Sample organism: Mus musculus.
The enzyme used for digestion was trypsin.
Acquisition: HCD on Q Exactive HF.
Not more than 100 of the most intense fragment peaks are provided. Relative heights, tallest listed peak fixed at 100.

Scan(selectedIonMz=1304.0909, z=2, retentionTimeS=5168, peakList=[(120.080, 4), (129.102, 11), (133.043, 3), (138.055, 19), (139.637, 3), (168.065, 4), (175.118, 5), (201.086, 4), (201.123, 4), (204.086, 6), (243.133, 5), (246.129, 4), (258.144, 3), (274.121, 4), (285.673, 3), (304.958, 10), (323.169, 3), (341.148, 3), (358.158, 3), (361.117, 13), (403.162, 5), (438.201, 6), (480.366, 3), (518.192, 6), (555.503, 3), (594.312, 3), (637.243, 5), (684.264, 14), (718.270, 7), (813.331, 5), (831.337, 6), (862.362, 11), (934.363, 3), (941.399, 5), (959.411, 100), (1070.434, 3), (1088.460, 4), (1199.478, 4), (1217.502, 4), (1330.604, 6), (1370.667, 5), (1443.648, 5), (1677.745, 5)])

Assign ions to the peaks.
637.243 -> y5; 862.362 -> y7 +PQ; 959.411 -> y8 +P; 1088.460 -> y9 +E; 1217.502 -> y10 +E; 1330.604 -> y11 +I; 1443.648 -> y12 +I; 1677.745 -> y14 +SF; 201.086 -> b2 +AE; 361.117 -> b3 +C(cam); 718.270 -> b6 +LED; 129.102 -> y1-H2O; 258.144 -> y2-H2O; 941.399 -> y8-H2O; 1070.434 -> y9-H2O; 1199.478 -> y10-H2O; 813.331 -> b7-H2O; 243.133 -> LE internal; 246.129 -> C(cam)L-CO internal; 274.121 -> C(cam)L internal; 323.169 -> PPQ internal; 341.148 -> PQD internal; 358.158 -> LED internal; 403.162 -> EC(cam)L internal; 438.201 -> PPQD internal; 518.192 -> C(cam)LED internal; 684.264 -> PPQDMD internal; 120.080 -> F immonium; 133.043 -> C(cam) immonium

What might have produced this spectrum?
AEC(cam)LEDLVSFIIEEPPQDMDEK, probability 0.99

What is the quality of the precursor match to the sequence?
Theory gives m/z 1304.0957; the error is then -3.7 ppm.